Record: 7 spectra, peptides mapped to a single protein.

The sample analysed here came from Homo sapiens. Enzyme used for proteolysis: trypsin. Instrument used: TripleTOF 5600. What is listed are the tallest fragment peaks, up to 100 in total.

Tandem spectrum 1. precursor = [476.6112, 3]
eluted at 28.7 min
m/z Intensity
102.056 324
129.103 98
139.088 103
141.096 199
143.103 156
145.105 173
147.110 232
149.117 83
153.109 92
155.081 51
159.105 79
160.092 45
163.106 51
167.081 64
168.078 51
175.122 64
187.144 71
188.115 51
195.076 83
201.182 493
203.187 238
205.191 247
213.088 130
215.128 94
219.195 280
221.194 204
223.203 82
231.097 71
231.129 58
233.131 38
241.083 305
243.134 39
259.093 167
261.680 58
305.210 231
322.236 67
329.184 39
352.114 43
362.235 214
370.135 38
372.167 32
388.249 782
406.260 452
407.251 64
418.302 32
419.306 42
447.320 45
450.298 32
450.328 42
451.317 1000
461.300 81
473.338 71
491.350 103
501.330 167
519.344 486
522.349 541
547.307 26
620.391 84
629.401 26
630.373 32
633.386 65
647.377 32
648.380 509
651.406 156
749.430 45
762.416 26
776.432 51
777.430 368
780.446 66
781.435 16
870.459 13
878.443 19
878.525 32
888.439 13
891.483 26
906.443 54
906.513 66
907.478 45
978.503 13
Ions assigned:
102.06  imm. E
261.68  y2++
305.21  whole tag
406.26  b1
451.32  y1
491.35  a2
501.33  b2-H2O
519.34  b2
522.35  y2
620.39  a3
630.37  b3-H2O
633.39  y3-H2O
648.38  b3
651.41  y3
749.43  a4
762.42  y4-H2O
777.43  b4
780.45  y4
891.48  y5-H2O
Peptide call: [+304.2054]-TLEEEAK[+304.2054], firm, 99%

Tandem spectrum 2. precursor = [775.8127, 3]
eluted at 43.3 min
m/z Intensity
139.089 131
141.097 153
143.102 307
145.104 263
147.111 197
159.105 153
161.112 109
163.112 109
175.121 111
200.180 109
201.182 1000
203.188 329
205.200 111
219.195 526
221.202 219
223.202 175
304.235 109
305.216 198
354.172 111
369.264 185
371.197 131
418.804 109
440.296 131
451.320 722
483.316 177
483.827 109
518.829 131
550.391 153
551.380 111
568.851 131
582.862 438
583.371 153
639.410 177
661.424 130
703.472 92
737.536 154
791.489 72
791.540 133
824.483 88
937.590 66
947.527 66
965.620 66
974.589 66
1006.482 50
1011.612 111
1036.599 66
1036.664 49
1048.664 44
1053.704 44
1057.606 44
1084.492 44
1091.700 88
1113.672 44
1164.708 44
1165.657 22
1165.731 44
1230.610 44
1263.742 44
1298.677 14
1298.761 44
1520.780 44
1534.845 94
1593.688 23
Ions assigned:
305.22  whole tag
369.26  b1++
451.32  y1
483.32  b3++
518.83  b4++
550.39  y2
582.86  b5++
639.41  b6++
661.42  y3-NH3
791.54  y4
824.48  b9++
965.62  b3
1036.66  b4
1164.71  b5
Peptide call: [+304.2054]-K[+304.2054]VEAQLQELQVK[+304.2054], firm, 99%

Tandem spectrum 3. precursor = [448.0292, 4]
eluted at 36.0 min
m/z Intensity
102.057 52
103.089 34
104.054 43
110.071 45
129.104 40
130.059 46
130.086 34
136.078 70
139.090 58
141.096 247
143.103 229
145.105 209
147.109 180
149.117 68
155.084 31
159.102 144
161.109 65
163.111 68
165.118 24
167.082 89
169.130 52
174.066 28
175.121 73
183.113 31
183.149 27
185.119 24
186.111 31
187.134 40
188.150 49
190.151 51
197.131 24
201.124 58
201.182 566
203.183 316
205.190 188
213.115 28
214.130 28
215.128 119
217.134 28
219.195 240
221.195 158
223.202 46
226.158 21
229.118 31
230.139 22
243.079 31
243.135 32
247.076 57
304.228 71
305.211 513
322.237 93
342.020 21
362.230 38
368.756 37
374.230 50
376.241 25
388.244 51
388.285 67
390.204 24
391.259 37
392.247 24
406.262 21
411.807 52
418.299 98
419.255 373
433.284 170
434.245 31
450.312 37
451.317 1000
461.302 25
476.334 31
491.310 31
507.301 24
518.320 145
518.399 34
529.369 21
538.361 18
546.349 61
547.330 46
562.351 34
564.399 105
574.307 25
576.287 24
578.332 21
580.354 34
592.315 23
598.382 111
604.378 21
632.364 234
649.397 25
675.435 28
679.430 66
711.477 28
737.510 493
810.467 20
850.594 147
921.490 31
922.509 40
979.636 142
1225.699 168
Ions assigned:
104.05  imm. M
305.21  whole tag
451.32  y1
547.33  b4-NH3++
564.40  y2
679.43  y3
737.51  b1
810.47  y4
850.59  b2
921.49  y5-H2O
979.64  b3
1225.70  b5
Peptide call: [+304.2054]-K[+304.2054]LEMDLK[+304.2054], firm, 99%

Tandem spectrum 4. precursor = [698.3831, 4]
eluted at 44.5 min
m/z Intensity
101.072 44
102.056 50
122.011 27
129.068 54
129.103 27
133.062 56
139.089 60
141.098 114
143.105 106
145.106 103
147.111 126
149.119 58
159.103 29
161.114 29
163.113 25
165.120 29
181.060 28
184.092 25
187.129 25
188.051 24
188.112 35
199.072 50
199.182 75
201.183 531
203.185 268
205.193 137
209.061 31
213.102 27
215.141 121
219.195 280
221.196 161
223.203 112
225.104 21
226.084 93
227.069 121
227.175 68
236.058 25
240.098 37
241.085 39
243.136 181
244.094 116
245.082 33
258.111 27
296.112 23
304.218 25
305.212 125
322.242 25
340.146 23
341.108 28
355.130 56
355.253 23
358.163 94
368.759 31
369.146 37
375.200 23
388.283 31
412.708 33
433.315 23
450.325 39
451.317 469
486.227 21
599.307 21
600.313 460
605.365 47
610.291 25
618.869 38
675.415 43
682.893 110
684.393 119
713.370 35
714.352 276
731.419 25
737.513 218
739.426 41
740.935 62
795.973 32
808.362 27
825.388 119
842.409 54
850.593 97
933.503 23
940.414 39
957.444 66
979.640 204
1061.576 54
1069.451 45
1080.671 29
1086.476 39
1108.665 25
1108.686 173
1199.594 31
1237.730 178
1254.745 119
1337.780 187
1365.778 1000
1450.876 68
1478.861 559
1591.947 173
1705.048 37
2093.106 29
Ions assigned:
101.07  imm. Q
102.06  imm. E
227.18  II internal
244.09  DQ internal
305.21  whole tag
451.32  y1
600.31  y2
713.37  y9++
714.35  y3
731.42  b7-NH3++
737.51  b1
825.39  y4-NH3
842.41  y4
850.59  b2
940.41  y5-NH3
957.44  y5
979.64  b3
1069.45  y6-NH3
1086.48  y6
1108.69  b4
1237.73  b5
1337.78  a6
1365.78  b6
1450.88  a7
1478.86  b7
1591.95  b8
1705.05  b9
Peptide call: [+304.2054]-K[+304.2054]LEEEQIILEDQNC[+45.9877]K[+304.2054], firm, 99%

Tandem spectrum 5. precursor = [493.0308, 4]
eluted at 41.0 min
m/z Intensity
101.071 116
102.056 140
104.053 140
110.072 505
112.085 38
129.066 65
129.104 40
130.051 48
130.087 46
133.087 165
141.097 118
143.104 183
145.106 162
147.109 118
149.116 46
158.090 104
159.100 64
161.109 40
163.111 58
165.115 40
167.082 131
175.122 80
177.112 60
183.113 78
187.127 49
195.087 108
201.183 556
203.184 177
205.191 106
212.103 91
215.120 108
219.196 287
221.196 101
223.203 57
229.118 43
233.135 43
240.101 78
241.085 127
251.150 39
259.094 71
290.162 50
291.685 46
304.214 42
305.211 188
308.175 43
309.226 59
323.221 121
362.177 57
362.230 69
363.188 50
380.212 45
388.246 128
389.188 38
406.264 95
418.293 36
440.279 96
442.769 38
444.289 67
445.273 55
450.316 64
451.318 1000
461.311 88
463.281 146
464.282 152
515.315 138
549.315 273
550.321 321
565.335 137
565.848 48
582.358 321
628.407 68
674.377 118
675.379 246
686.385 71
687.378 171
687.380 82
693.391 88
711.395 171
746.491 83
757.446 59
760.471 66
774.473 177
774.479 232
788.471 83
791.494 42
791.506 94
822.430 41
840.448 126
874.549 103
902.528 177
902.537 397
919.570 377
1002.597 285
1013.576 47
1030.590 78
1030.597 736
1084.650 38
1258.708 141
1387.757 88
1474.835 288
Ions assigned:
101.07  imm. Q
102.06  imm. E
104.05  imm. M
291.69  y2++
305.21  whole tag
323.22  b3++
442.77  b5-H2O++
451.32  y1
461.31  b1
565.34  b7++
582.36  y2
628.41  b3-NH3
693.39  y3-H2O
711.40  y3
757.45  b4-NH3
774.48  b4
822.43  y4-H2O
840.45  y4
902.54  b5
1002.60  a6
1013.58  b6-NH3
1030.60  b6
1258.71  b8
1387.76  b9
Peptide call: [+304.2054]-RALEQQVEEMK[+304.2054], firm, 99%

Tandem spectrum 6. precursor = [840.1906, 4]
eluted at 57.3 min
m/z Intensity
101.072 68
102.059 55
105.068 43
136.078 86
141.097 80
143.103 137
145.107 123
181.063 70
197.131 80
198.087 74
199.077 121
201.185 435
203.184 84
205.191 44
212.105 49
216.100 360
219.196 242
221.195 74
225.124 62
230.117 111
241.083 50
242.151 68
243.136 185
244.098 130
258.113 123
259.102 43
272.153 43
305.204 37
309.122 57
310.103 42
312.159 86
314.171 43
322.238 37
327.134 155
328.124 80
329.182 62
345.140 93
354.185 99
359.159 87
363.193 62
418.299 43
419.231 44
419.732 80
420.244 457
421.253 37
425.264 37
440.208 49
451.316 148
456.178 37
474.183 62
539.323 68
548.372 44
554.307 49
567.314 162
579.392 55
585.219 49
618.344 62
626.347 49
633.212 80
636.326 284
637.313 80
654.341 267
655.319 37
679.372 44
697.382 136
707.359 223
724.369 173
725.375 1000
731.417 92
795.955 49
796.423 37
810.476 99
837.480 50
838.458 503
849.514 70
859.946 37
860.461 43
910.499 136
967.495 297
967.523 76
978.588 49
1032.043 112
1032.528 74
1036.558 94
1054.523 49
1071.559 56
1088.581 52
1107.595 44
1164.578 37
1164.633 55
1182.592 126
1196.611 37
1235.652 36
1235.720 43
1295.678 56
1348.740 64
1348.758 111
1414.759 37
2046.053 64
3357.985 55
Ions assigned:
101.07  imm. Q
198.09  SQ-H2O internal
216.10  SQ internal
225.12  LE-H2O internal
242.15  QL internal
243.14  LE internal
314.17  ALE internal
329.18  SQL internal
345.14  ESQ internal
419.23  FSAL internal
420.24  b1
425.26  y4++
451.32  y1
474.18  DTQE internal
539.32  a2
554.31  y6++
567.31  b2
618.34  y7++
626.35  a3
636.33  b3-H2O
654.34  b3
697.38  a4
707.36  b4-H2O
725.38  b4
731.42  y9++
795.96  y10++
838.46  b5
849.51  y4
910.50  y12++
967.50  b6
1032.04  y14++
1054.52  b7
1088.58  y15++
1107.60  y6
1164.58  b8-H2O
1182.59  b8
1235.65  y7
1295.68  b9
1348.74  y8
2046.05  y14-NH3
Peptide call: [+304.2054]-DFSALESQLQDTQELLQEENRQK[+304.2054], firm, 99%

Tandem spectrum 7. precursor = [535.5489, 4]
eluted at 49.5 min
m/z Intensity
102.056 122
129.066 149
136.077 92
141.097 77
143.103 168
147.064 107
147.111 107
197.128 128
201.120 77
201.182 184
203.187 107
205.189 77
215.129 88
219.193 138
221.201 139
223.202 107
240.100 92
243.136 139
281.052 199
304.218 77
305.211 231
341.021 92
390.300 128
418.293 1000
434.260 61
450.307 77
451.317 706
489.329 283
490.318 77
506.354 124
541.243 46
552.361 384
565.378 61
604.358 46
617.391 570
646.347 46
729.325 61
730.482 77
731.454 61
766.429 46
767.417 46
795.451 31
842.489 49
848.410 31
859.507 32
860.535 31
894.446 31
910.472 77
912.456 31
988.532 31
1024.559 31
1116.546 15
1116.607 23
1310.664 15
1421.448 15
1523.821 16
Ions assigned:
102.06  imm. E
305.21  whole tag
390.30  a1
418.29  b1
451.32  y1
489.33  b2
552.36  y2
617.39  b3
730.48  b4
795.45  y4
842.49  b5-NH3
859.51  b5
910.47  y5
1116.61  b7
Peptide call: [+304.2054]-IAQLEEQLDNETK[+304.2054], firm, 99%

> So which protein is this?
Myosin-9 (MYH9, P35579).